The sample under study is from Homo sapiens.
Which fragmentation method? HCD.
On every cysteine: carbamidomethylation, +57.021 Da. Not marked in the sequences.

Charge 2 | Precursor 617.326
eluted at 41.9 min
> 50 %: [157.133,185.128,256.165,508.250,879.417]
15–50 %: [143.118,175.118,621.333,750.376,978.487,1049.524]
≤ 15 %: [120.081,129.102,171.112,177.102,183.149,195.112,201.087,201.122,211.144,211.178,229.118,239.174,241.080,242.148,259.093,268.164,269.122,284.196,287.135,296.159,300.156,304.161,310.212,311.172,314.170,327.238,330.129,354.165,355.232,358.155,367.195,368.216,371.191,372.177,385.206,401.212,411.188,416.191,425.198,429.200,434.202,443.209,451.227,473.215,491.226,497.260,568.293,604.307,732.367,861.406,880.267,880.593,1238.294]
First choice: ALAVEELGFER - 99%
Modified residues: none; Elemental formula: C55H88N14O18; From protein: Ubiquitin carboxyl-terminal hydrolase MINDY-3 (MINDY3, Q9H8M7); Protein positions: 138-148; Taxon: Homo sapiens; Order not fixed by the main ion series: A1-L2
Interpreted peaks: {"immonium F": 120.081, "int. AV-CO": 143.118, "a(2)+": 157.133, "int. AV": 171.112, "y(1)+": 175.118, "b(2)+": 185.128, "int. VE-CO": 201.122, "int. VE": 229.118, "int. EE-H2O": 241.080, "b(3)+": 256.165, "int. EE": 259.093, "int. LAV": 284.196, "y(2)-NH3+": 287.135, "int. AVE": 300.156, "y(2)+": 304.161, "y(5)++": 311.172, "a(4)+": 327.238, "int. EEL-H2O": 354.165, "b(4)+": 355.232, "int. EEL": 372.177, "int. AVEE": 429.200, "y(3)-NH3+": 434.202, "y(3)+": 451.227, "y(4)-NH3+": 491.226, "y(4)+": 508.250, "y(5)-NH3+": 604.307, "y(5)+": 621.333, "y(6)-H2O+": 732.367, "y(6)+": 750.376, "y(7)-H2O+": 861.406, "y(7)+": 879.417, "y(8)+": 978.487, "y(9)+": 1049.524}